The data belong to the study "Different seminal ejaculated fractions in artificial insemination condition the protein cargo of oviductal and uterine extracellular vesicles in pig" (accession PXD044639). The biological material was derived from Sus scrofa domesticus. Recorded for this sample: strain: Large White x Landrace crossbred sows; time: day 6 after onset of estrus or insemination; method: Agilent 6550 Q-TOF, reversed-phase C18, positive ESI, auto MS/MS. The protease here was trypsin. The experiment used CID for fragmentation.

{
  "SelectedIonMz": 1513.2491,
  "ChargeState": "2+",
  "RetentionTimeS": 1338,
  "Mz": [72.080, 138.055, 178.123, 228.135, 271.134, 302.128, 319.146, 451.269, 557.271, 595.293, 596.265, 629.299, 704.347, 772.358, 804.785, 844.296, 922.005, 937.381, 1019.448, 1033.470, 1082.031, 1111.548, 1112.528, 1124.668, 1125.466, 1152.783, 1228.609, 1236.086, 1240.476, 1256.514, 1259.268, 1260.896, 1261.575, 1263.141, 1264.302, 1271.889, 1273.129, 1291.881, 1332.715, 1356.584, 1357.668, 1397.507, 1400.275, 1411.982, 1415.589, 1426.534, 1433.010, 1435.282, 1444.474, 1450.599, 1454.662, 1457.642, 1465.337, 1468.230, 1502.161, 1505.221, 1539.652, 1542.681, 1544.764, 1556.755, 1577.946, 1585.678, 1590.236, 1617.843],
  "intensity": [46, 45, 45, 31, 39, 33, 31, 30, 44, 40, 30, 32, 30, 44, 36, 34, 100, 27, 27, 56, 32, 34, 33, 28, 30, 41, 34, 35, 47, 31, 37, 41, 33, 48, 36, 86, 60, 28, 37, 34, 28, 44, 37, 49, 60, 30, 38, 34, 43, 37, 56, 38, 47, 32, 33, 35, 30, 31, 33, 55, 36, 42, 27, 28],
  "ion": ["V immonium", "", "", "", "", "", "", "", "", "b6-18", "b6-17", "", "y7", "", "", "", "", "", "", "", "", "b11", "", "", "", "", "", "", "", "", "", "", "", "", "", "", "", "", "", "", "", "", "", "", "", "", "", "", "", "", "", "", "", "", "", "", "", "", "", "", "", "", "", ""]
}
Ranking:
#1 QQVEGAAQEAVTAAGAAAQQVVDQATEAGQK (0.50)
#2 PPTC(cam)RASVWTGASPWLEASHRLFAGNR at M+1 (0.05)
The fragments do not clearly separate these candidates.
Observed mass: 3024.484 Da